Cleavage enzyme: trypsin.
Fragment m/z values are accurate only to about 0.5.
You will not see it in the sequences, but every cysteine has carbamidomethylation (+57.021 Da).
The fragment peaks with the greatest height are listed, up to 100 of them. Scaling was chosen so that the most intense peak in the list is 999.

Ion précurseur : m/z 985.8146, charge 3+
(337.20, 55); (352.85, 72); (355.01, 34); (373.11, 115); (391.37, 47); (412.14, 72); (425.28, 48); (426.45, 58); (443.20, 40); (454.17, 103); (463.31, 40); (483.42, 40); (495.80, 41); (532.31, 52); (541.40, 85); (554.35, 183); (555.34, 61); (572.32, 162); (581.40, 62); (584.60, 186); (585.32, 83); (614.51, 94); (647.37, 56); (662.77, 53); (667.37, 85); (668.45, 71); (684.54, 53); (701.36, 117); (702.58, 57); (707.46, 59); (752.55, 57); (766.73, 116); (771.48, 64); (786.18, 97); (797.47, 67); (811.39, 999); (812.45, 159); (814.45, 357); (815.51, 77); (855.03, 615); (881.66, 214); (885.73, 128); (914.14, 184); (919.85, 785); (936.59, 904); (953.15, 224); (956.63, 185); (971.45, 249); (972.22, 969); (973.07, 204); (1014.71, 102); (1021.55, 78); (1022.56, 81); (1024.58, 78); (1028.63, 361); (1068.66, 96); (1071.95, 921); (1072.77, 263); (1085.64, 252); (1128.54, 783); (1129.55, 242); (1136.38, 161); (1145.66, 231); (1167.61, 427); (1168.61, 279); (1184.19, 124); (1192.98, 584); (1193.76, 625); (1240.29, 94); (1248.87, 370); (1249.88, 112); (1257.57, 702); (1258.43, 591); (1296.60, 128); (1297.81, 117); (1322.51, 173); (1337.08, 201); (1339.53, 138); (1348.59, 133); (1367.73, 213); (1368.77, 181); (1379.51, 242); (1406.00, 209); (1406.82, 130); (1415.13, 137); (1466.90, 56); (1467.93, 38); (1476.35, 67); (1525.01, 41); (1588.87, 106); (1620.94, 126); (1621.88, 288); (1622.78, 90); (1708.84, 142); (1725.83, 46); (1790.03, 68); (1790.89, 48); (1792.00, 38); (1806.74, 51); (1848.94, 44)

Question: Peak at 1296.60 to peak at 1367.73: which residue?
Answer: A residue mass of 71.04, that of alanine (A), matches the observed gap of 71.13.

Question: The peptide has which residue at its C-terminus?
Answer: K, that is, lysine.

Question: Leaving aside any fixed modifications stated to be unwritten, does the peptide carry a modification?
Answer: No.

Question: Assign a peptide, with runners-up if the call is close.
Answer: VTNKEELSLAYSPGVAEPCKDIYEDK
Assignment confidence: 0.99
Also possible: nothing close

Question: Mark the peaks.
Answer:
* 391.37 = y3
* 554.35 = y4
* 667.37 = y5
* 1167.61 = y9
* 584.60 = y9^2
* 1296.60 = y10
* 1367.73 = y11
* 1466.90 = y12
* 1620.94 = y14
* 971.45 = y17^2
* 1071.95 = y19^2
* 1128.54 = y20^2
* 752.55 = y20^3
* 1192.98 = y21^2
* 1257.57 = y22^2
* 953.15 = y25^3
* 443.20 = b4
* 572.32 = b5
* 701.36 = b6
* 814.45 = b7
* 1085.64 = b10
* 1248.87 = b11
* 1588.87 = b15
* 425.28 = b4-H2O
* 797.47 = b7-NH3
* 1068.66 = b10-NH3
* 786.18 = b15-H2O^2
* 1136.38 = b21-H2O^2
* 1014.71 = b9 or b19-H2O^2
* 815.51 = b7+i
* 1168.61 = y9+i
* 1249.88 = b11+i
* 1368.77 = y11+i
* 1467.93 = y12+i

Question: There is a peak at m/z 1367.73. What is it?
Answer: That peak, m/z 1367.73, is y11: the last 11 residues (AEPCKDIYEDK), charge 1+.

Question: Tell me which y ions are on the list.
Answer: y3, y4, y5, y9, y10, y11, y12, y14, y17, y19, y20, y21, y22 and y25.

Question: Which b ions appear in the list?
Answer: b4, b5, b6, b7, b10, b11 and b15.

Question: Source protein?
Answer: NADP-dependent malic enzyme, malate dehydrogenase (maeB, A0A0H3K8Z1), residues 26 to 51.